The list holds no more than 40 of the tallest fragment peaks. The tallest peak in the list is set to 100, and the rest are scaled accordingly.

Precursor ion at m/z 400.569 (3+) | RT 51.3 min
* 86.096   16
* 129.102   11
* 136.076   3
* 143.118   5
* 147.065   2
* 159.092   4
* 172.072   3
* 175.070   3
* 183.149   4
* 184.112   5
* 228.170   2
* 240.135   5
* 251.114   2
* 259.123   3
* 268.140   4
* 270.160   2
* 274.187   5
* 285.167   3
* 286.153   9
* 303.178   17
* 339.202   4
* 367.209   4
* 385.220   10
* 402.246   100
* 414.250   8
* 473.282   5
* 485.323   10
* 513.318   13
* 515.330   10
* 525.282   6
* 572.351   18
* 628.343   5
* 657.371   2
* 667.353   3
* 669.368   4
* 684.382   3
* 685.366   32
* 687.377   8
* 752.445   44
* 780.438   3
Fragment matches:
274.187 y2 +RV
402.246 y3 +Q
515.330 y4 +I
572.351 y5 +G
687.377 y6 +D
228.170 b2 +KV
414.250 b3 +W
513.318 b4 +V
628.343 b5 +D
685.366 b6 +G
385.220 y3-17
669.368 y6-18
667.353 b6-18
780.438 b7-18
485.323 a4
657.371 a6
285.167 QR internal
286.153 VW internal
86.096 imm. L/I
159.092 imm. W
Best candidate: KVWVDGIQRV
How sure: 99%
Alternatives: none
Molecular formula: C55H90N16O14; Monoisotopic mass: 1198.6822 Da; Bond coverage: 7 of 9; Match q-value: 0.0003; Source protein: Ras association domain-containing protein 7 (RASSF7, Q02833); Residues: 11-20; Neutral mass: 1198.685 Da

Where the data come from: Sample: Homo sapiens. No protease was used to prepare these peptides. Measured on Orbitrap Fusion.